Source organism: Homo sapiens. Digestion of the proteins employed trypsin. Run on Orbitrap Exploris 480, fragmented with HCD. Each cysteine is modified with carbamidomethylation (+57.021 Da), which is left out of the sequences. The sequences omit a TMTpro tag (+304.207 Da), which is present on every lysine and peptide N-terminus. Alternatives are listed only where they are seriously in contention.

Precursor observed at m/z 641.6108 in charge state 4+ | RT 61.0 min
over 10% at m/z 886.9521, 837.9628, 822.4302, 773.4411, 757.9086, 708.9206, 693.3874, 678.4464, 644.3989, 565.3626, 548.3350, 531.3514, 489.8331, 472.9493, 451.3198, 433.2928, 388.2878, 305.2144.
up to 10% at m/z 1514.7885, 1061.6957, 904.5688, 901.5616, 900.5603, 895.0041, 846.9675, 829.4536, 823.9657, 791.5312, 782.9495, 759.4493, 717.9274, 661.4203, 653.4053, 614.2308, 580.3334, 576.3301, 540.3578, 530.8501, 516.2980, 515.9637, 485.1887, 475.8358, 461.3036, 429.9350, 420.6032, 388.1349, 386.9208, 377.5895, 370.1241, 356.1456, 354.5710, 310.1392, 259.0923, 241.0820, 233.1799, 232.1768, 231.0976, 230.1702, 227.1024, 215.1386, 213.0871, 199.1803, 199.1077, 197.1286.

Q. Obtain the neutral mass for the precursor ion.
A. Neutral mass: 2562.414 Da; formula: (m/z − 1.00728) × 4.

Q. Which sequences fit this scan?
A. {"GAKLT(+79.97)PEEEEILNK": 0.99}

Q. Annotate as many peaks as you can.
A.
* 199.1077 = int. PE-CO
* 227.1024 = int. PE
* 231.0976 = int. EE-CO
* 241.0820 = int. EE-H2O
* 259.0923 = int. EE
* 305.2144 = intact tag
* 356.1456 = int. PEE
* 370.1241 = int. EEE-H2O
* 388.1349 = int. EEE
* 433.2928 = b3^2
* 451.3198 = y1
* 485.1887 = int. PEEE
* 489.8331 = b4^2
* 531.3514 = b5-H3PO4^2
* 548.3350 = y2-NH3
* 565.3626 = y2
* 614.2308 = int. PEEEE
* 644.3989 = b7-H3PO4^2
* 661.4203 = y3-NH3
* 678.4464 = y3
* 693.3874 = b7^2
* 708.9206 = b8-H3PO4^2
* 757.9086 = b8^2
* 773.4411 = b9-H3PO4^2
* 791.5312 = y4
* 822.4302 = b9^2
* 837.9628 = b10-H3PO4^2
* 886.9521 = b10^2
* 1061.6957 = b5-H3PO4

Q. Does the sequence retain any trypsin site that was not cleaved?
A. No cut occurred after K3, so the count is 1.

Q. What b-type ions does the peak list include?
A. b3, b4, b7, b8, b9 and b10.